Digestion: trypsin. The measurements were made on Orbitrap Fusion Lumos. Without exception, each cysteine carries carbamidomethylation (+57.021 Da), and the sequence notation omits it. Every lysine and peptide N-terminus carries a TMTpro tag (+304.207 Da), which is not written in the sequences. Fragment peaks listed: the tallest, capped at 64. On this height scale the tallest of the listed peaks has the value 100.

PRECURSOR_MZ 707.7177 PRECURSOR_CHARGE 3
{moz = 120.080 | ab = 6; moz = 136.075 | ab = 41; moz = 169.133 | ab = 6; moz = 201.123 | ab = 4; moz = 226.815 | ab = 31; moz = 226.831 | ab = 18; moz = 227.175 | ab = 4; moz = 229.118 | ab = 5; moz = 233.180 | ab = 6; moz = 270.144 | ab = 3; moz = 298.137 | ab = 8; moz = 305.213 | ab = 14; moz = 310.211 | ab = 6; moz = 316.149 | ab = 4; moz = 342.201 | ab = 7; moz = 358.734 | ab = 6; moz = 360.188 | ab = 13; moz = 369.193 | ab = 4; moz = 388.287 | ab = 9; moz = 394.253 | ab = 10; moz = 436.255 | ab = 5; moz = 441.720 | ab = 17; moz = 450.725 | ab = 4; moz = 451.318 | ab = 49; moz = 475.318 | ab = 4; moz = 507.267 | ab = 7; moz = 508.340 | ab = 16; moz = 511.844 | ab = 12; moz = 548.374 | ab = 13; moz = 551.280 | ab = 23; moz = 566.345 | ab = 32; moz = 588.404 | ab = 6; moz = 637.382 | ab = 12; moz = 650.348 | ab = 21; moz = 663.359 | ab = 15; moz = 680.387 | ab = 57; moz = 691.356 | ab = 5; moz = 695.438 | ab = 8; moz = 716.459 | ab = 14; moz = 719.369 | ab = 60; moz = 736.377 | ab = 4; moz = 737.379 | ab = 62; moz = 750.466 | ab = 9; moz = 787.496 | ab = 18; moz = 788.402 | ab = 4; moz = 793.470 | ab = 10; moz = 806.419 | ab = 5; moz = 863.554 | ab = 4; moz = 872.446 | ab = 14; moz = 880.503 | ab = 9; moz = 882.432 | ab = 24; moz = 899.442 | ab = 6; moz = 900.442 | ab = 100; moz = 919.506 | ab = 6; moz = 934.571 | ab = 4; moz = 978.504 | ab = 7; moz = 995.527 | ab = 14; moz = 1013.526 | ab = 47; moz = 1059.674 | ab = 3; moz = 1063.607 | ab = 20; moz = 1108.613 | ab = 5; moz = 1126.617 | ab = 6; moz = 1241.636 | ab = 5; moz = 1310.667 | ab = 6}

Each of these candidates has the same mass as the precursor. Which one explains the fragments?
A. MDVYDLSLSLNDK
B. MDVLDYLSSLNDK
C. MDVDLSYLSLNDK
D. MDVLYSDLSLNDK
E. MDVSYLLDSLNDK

E fits best.

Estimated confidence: very high, 99%
Assigned peaks: imm Y (136.075) | int(SL) (201.123) | int(LL) (227.175) | int(LD) (229.118) | int(LDS-H2O) (298.137) | intact tag (305.213) | int(LDS) (316.149) | int(LLD) (342.201) | b1 (436.255) | y1 (451.318) | b2 (551.280) | y2 (566.345) | b3 (650.348) | y3-NH3 (663.359) | y3 (680.387) | b4-H2O (719.369) | b4 (737.379) | y4 (793.470) | a5 (872.446) | y5 (880.503) | b5-H2O (882.432) | b5 (900.442) | y6-NH3 (978.504) | y6 (995.527) | b6 (1013.526) | y7 (1108.613) | b7 (1126.617) | b8 (1241.636) | b9-H2O (1310.667)
Apparently also in the isolation window: LGIQAFEPVLIEGK [z=3] - b2 (475.318) | y2 (508.340) | b3 (588.404) | y3 (637.382) | b4 (716.459) | y4 (750.466) | b5 (787.496) | y5 (863.554) | y7 (1059.674) | b7 (1063.607)